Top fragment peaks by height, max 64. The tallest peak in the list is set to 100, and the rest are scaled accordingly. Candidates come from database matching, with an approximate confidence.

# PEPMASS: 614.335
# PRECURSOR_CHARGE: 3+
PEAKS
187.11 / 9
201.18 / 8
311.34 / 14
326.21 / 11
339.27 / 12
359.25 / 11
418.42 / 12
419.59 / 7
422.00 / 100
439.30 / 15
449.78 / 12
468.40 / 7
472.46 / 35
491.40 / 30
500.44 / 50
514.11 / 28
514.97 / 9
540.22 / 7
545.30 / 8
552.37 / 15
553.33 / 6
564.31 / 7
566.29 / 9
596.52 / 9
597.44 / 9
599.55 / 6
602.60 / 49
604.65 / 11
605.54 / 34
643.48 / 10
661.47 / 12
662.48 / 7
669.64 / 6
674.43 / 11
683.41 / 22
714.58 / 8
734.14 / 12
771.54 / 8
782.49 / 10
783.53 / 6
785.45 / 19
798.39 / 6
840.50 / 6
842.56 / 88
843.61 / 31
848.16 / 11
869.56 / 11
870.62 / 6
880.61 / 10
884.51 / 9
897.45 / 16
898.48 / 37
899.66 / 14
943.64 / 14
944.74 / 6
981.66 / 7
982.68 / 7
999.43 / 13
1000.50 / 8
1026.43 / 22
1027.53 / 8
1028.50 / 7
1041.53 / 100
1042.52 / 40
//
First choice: EGGIEEVAITPATDIVVK
Match confidence: probable, 90%
PTMs: none | Molecular formula: C81H137N19O29 | Matched intensity: 48% | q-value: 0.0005 | Neutral mass: 1839.983 Da
Identified fragments: 674.43 = y6, 842.56 = y8, 422.00 = y8++, 943.64 = y9, 472.46 = y9++, 564.31 = y11++, 187.11 = b2, 785.45 = b8, 898.48 = b9, 449.78 = b9++, 999.43 = b10, 500.44 = b10++, 798.39 = b16++, 848.16 = b17++, 669.64 = y13-H2O++, 734.14 = y14-H2O++, 339.27 = b4-H2O, 491.40 = b10-H2O++, 683.41 = b14-H2O++, 843.61 = y8 iso1, 899.66 = b9 iso1, 944.74 = y9 iso1, 1000.50 = b10 iso1

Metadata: Organisms in this study: Bathymodiolus thermophilus and Bathymodiolus azoricus. The sample: material: gill tissue. Proteins were digested with trypsin. Fragments were measured at unit resolution, so match them within 0.5 m/z.